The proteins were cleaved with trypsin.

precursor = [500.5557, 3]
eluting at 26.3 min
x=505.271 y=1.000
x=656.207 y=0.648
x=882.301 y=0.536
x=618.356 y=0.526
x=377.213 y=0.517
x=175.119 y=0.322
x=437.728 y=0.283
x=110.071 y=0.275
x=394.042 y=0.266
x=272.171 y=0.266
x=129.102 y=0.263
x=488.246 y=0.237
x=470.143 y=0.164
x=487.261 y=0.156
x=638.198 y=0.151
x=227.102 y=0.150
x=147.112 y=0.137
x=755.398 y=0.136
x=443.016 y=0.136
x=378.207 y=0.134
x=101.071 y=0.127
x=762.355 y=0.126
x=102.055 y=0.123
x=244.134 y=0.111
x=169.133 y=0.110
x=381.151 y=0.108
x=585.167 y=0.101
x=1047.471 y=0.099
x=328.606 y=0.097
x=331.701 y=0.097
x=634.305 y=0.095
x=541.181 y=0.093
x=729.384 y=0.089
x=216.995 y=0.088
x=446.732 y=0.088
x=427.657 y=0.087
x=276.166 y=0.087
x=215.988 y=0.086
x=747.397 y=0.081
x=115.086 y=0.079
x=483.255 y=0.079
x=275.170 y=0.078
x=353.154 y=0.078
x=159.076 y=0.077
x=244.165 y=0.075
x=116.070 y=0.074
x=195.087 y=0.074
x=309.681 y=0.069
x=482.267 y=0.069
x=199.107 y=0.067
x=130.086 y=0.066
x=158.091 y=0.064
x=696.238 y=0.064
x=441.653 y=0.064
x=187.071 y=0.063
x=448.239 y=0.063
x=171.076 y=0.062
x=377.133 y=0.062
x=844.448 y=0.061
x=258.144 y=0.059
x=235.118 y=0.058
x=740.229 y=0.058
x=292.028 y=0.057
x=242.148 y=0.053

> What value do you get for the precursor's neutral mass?
The calculation (m/z − 1.00728) × 3 returns 1498.645 Da.

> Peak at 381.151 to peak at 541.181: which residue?
Spacing 160.030 -> cysteine (C) with carbamidomethylation, residue mass 160.031.

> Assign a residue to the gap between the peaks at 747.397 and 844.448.
The gap is 97.051, which matches proline (P), residue mass 97.053.

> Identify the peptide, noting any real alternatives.
AN[Deamidated]GHC[Carbamidomethyl]DPEIQTTR, 95%

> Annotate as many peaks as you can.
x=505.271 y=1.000 y4
x=656.207 y=0.648 b6
x=882.301 y=0.536 b8
x=618.356 y=0.526 y5
x=377.213 y=0.517 y3
x=175.119 y=0.322 y1
x=437.728 y=0.283 ?
x=110.071 y=0.275 Imm-H
x=394.042 y=0.266 ?
x=272.171 y=0.266 ?
x=129.102 y=0.263 ?
x=488.246 y=0.237 y4-NH3
x=470.143 y=0.164 int N[Deamidated]GHC[Carbamidomethyl]
x=487.261 y=0.156 y4-H2O
x=638.198 y=0.151 b6-H2O
x=227.102 y=0.150 int PE
x=147.112 y=0.137 ?
x=755.398 y=0.136 ?
x=443.016 y=0.136 ?
x=378.207 y=0.134 ?
x=101.071 y=0.127 Imm-Q
x=762.355 y=0.126 ?
x=102.055 y=0.123 Imm-E
x=244.134 y=0.111 y4-H2O++
x=169.133 y=0.110 ?
x=381.151 y=0.108 b4
x=585.167 y=0.101 ?
x=1047.471 y=0.099 ?
x=328.606 y=0.097 b6++
x=331.701 y=0.097 ?
x=634.305 y=0.095 ?
x=541.181 y=0.093 b5
x=729.384 y=0.089 y6-H2O
x=216.995 y=0.088 ?
x=446.732 y=0.088 ?
x=427.657 y=0.087 ?
x=276.166 y=0.087 y2
x=215.988 y=0.086 ?
x=747.397 y=0.081 y6
x=115.086 y=0.079 ?
x=483.255 y=0.079 ?
x=275.170 y=0.078 ?
x=353.154 y=0.078 a4
x=159.076 y=0.077 a2
x=244.165 y=0.075 ?
x=116.070 y=0.074 ?
x=195.087 y=0.074 int GH
x=309.681 y=0.069 y5++
x=482.267 y=0.069 ?
x=199.107 y=0.067 int PE-CO
x=130.086 y=0.066 ?
x=158.091 y=0.064 y1-NH3
x=696.238 y=0.064 ?
x=441.653 y=0.064 b8++
x=187.071 y=0.063 b2
x=448.239 y=0.063 ?
x=171.076 y=0.062 ?
x=377.133 y=0.062 b7++
x=844.448 y=0.061 y7
x=258.144 y=0.059 ?
x=235.118 y=0.058 ?
x=740.229 y=0.058 ?
x=292.028 y=0.057 ?
x=242.148 y=0.053 int IQ

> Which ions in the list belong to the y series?
y1, y2, y3, y4, y5, y6 and y7.

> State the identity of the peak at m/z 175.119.
m/z 175.119 is y1: the last residue (R), charge 1+.